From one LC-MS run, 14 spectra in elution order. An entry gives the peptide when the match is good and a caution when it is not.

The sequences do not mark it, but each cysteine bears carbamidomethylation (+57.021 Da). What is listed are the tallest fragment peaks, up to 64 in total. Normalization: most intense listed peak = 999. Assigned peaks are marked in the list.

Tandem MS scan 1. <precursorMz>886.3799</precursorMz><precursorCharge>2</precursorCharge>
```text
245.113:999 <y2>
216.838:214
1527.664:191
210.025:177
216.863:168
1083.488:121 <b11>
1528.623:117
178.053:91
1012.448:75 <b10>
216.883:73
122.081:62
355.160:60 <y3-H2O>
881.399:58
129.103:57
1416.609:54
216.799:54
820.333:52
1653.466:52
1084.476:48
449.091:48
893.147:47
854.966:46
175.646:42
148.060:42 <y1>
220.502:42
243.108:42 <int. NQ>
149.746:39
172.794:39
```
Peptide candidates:
1. ALHGEATNSMASDNQPE	90%
Mass error: -1.5 ppm; Cleavages seen: 4 of 16; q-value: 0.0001; From protein: Double-stranded RNA-specific adenosine deaminase (ADAR, P55265); Residues: 679-695; Residues whose order the peaks leave open: A1-M10, S12-Q15

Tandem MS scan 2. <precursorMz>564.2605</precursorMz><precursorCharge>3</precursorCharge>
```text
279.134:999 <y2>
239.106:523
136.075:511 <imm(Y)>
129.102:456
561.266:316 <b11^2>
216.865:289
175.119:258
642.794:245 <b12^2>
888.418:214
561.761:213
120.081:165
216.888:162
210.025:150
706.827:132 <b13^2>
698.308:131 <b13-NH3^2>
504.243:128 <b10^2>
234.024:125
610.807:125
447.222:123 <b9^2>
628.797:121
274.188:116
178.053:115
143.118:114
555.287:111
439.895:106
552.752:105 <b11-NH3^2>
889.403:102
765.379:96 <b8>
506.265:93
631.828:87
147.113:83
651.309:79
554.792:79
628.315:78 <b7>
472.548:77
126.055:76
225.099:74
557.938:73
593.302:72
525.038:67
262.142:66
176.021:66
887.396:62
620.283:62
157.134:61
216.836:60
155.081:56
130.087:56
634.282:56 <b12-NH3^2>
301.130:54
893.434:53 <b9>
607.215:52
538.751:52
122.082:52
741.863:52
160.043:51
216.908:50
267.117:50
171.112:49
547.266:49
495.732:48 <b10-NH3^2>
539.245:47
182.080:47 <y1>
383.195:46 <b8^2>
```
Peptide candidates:
1. ASR[Dimethyl]GGGNHQNNYQPY	80%

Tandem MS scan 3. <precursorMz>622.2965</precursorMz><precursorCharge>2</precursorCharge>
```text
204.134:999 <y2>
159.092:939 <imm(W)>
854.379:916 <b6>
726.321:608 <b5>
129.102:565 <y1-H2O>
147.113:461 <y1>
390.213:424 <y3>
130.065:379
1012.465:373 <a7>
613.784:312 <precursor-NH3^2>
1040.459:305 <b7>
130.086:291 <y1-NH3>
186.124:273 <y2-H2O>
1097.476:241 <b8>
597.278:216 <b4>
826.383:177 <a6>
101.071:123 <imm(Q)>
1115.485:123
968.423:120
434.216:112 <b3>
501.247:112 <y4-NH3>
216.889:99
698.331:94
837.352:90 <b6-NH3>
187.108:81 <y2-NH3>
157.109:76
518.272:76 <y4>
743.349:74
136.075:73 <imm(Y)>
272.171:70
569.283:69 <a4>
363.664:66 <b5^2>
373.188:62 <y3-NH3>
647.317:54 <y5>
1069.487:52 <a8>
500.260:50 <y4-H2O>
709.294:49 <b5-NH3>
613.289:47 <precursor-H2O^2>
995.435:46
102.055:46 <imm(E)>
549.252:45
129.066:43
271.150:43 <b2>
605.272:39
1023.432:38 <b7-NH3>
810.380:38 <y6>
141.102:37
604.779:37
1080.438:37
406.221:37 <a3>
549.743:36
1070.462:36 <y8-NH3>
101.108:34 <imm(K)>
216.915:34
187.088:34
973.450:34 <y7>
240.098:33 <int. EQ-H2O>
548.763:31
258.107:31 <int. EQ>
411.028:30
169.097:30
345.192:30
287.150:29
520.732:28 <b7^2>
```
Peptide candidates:
1. RNYYEQWGK	99%
Mass error: +0.2 ppm; Cleavages seen: 7 of 8; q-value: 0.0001; From protein: Heterogeneous nuclear ribonucleoproteins A2/B1 (HNRNPA2B1, P22626); Residues: 38-46; Residues whose order the peaks leave open: R1-N2

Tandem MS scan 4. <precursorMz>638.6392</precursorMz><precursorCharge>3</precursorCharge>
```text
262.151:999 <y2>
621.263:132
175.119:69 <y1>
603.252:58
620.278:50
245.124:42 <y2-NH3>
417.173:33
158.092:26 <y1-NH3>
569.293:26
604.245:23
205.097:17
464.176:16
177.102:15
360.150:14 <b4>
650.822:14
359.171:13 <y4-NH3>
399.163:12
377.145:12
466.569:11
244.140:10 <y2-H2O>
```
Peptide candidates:
1. GSNTTYKDCKVWPGGSR at M+1	30%

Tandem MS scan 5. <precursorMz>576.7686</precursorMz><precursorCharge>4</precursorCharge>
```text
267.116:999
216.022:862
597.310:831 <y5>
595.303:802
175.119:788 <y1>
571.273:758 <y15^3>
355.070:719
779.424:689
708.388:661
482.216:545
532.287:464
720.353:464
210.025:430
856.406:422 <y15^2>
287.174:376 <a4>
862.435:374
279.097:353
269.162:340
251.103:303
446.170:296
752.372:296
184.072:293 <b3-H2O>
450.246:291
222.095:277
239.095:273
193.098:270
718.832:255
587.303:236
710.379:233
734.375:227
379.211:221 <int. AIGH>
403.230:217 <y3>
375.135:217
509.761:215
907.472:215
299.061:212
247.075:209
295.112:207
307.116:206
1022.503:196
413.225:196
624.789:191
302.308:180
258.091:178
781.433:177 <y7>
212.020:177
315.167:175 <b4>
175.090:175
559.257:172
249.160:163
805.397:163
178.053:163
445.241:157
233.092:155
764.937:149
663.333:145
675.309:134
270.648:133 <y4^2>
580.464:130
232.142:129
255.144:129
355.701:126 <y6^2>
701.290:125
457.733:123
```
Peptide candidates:
1. GSGIYDPCEKEATDAIGHLDR	90%
Mass error: -1.5 ppm; Cleavages seen: 8 of 20; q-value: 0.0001; From protein: Interleukin enhancer-binding factor 3 (ILF3, Q12906); Residues: 288-308; Residues whose order the peaks leave open: G1-I4, Y5-D6, P7-D14, L19-D20

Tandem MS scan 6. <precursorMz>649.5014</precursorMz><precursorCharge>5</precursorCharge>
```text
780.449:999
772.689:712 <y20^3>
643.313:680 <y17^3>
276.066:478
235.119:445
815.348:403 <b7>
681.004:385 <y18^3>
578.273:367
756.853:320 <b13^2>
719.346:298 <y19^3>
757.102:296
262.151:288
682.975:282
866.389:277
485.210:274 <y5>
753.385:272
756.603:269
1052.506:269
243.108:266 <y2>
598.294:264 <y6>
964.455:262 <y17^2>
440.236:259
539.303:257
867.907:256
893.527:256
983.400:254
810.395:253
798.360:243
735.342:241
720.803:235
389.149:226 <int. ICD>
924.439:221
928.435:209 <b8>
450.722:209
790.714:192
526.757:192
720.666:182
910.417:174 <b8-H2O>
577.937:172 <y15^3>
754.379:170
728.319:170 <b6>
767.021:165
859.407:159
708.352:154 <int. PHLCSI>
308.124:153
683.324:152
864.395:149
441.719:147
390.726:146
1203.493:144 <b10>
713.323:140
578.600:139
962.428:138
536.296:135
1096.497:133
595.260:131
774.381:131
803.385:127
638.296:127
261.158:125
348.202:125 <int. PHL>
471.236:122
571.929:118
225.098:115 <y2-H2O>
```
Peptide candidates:
1. GYPHLCSICDLPVHSNKEWSQHINGASH	90%
Mass error: -2.1 ppm; Cleavages seen: 10 of 27; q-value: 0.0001; From protein: Matrin-3 (MATR3, P43243); Residues: 288-315; Residues whose order the peaks leave open: G1-C6, P12-V13, H14-H22, N24-A26, S27-H28

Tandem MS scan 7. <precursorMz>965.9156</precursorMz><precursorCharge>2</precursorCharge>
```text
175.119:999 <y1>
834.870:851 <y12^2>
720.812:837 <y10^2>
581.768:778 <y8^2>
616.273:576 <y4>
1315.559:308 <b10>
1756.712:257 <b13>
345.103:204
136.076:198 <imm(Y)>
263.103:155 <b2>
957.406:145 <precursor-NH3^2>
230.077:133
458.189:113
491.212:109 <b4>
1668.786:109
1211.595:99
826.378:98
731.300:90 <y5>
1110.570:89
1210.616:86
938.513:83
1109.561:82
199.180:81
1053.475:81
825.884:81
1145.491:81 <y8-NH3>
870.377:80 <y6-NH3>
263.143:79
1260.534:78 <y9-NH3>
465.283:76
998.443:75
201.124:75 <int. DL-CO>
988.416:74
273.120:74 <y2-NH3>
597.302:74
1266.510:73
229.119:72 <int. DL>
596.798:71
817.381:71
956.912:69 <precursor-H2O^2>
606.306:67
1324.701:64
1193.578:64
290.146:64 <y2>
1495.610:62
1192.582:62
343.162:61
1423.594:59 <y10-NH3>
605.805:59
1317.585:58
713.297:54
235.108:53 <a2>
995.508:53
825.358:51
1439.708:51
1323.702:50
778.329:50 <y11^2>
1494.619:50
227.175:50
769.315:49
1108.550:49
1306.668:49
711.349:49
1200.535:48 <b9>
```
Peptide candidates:
1. FDLDYDFQRDYYDR	99%
Mass error: -0.2 ppm; Cleavages seen: 8 of 13; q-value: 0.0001; From protein: Heterogeneous nuclear ribonucleoproteins C1/C2 (HNRNPC, P07910); Residues: 122-135; Residues whose order the peaks leave open: F1-D2, Y5-D6, F7-R9

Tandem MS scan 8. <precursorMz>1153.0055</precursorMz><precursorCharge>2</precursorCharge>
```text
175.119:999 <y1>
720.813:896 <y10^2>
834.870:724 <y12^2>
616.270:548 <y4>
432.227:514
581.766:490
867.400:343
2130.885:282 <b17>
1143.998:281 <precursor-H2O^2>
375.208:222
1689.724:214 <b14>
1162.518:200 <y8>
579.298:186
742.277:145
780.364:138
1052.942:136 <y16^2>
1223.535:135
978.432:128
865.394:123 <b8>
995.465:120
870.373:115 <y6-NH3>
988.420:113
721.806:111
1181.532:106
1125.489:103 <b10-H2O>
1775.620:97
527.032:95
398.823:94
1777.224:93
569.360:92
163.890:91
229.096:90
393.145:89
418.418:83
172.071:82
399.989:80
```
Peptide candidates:
1. LSSSFDLDYDFQRDYYDR	90%
Mass error: -0.3 ppm; Cleavages seen: 6 of 17; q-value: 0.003; From protein: Heterogeneous nuclear ribonucleoproteins C1/C2 (HNRNPC, P07910); Residues: 118-135; Residues whose order the peaks leave open: L1-S2, S3-D6, L7-D8, Y9-D10, F11-D14, Y15-D17

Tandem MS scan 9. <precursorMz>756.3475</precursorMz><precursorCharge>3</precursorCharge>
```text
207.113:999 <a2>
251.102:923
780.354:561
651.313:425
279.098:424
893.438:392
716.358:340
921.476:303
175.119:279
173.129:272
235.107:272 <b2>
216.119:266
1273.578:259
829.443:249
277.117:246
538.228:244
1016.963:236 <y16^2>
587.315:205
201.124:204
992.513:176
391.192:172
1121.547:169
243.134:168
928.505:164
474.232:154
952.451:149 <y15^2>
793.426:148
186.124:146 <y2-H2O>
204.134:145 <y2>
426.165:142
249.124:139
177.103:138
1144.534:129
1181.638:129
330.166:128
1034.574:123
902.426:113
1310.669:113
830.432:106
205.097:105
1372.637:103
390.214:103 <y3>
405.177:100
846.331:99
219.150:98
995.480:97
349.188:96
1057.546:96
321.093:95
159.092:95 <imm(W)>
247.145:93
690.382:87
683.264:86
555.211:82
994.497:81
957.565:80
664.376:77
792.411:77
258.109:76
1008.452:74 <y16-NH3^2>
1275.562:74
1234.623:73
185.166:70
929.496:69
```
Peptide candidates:
1. SFETTEESLRNYYEQWGK	55%

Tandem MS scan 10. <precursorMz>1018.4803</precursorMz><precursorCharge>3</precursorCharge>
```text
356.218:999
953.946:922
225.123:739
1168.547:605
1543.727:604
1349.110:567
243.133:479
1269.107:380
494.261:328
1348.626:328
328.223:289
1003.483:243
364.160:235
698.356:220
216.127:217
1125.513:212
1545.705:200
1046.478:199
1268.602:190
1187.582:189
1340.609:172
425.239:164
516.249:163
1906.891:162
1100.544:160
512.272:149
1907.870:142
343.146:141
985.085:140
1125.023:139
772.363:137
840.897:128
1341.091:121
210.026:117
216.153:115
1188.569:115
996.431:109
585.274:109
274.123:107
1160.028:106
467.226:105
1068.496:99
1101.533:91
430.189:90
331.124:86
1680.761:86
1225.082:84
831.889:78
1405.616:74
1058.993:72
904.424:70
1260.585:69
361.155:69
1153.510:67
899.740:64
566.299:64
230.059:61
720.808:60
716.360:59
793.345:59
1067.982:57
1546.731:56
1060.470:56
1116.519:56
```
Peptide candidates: none found

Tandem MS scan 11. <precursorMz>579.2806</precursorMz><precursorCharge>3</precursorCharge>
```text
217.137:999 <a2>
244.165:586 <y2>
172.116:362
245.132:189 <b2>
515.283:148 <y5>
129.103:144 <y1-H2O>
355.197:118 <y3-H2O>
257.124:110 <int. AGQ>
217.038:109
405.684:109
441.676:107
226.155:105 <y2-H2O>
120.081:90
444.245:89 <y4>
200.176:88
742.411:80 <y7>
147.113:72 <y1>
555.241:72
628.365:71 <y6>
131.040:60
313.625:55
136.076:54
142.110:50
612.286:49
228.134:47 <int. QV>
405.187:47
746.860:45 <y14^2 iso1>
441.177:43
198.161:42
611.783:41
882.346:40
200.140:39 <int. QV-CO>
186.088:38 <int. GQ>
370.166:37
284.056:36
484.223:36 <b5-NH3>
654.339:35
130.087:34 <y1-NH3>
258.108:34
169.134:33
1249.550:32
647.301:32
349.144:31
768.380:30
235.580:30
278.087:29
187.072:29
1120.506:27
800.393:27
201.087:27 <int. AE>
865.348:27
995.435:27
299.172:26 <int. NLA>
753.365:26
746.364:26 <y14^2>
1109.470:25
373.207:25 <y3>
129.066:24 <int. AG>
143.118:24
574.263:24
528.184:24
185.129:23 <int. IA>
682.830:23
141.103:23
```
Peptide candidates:
1. MIAGQVLDINLAAEPK with an iron(III) ion in place of three protons (+52.911 Da); the site is not settled	90%
From protein: Heterogeneous nuclear ribonucleoproteins C1/C2 (HNRNPC, P07910); Residues: 74-89

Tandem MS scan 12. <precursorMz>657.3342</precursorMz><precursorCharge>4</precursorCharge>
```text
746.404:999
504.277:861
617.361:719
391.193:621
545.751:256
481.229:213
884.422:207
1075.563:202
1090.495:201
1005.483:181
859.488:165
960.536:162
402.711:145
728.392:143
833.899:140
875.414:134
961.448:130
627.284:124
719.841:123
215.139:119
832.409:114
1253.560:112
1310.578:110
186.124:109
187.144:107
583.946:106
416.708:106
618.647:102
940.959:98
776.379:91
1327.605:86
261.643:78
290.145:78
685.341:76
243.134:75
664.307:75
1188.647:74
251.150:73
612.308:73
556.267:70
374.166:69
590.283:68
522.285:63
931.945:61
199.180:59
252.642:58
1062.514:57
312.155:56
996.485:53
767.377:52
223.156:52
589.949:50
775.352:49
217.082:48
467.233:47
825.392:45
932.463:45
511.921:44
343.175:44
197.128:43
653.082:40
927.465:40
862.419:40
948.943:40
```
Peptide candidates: unknown

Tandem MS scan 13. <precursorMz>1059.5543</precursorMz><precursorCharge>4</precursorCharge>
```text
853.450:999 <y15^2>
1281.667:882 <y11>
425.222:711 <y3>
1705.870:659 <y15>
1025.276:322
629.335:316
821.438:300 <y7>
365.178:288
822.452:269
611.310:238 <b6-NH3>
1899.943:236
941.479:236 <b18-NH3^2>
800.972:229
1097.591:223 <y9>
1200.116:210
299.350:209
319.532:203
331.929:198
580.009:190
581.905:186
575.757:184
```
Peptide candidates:
1. QSILEGVNMNHPPPSALLPSPTFVPPMVPSLYPVSLYSR at M+3	25%
2. QSILEGVNMN[Deamidated]HPPPSALLPSPTFVPPMVPSLYPVSLYSR at M+2	15%
3. QSILEGVN[Deamidated]MNHPPPSALLPSPTFVPPMVPSLYPVSLYSR at M+2	15%

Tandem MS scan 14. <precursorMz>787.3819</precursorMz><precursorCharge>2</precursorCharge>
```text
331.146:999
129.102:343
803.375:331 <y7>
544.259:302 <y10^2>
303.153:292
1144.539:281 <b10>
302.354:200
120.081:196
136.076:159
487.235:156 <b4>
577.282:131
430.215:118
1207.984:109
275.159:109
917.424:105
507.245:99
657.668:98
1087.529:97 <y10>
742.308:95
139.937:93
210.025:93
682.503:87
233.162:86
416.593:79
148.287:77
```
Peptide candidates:
1. INCVNGLCVNTPGR	35%

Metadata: The sample originates from Homo sapiens. Protein cleavage by trypsin.